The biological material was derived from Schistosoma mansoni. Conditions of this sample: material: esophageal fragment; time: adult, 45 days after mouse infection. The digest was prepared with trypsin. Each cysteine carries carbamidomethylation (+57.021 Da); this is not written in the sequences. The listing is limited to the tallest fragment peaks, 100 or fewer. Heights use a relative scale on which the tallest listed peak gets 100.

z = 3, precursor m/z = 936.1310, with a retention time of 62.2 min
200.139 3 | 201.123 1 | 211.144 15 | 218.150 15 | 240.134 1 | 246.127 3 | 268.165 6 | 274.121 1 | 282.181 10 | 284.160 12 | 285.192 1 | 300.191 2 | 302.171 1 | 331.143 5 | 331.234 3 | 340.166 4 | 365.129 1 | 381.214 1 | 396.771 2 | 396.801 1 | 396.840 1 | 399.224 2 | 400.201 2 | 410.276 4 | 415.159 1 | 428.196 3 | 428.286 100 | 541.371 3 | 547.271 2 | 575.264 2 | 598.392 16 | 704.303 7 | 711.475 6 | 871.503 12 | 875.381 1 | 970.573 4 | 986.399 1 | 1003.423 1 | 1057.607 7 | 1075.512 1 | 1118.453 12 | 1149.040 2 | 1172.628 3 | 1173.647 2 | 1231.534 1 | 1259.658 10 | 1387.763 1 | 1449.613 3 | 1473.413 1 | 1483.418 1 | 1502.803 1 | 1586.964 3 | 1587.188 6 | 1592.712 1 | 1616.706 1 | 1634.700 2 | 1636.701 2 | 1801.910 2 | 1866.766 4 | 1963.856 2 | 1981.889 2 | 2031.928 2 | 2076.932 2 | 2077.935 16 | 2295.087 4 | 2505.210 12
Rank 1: TSIPLGCFEGNQDKSDSVCLGIPLAK 99%
PTMs: only the fixed ones | Chemical formula: C120H196N32O41S2 | Matched intensity: 76% | Precursor neutral mass: 2805.371 Da | Stretches of unproven order: T1-I3, G6-E9, G10-D13, A25-K26
Peak annotations:
200.139  y2-H2O
201.123  y2-NH3
211.144  internal IP
218.150  y2
246.127  internal CL-CO
268.165  internal PLG
274.121  internal CL
282.181  internal PLA
284.160  b3-H2O
302.171  b3
331.143  internal LGC
331.234  y3
365.129  internal GCF
381.214  b4-H2O
399.224  b4
410.276  y4-H2O
415.159  internal GNQD
428.196  internal PLGC
428.286  y4
541.371  y5
575.264  internal PLGCF
598.392  y6
704.303  internal PLGCFE
711.475  y7
871.503  y8
970.573  y9
1057.607  y10
1172.628  y11
1259.658  y12
1387.763  y13
1801.910  y17
2295.087  y21
2505.210  y23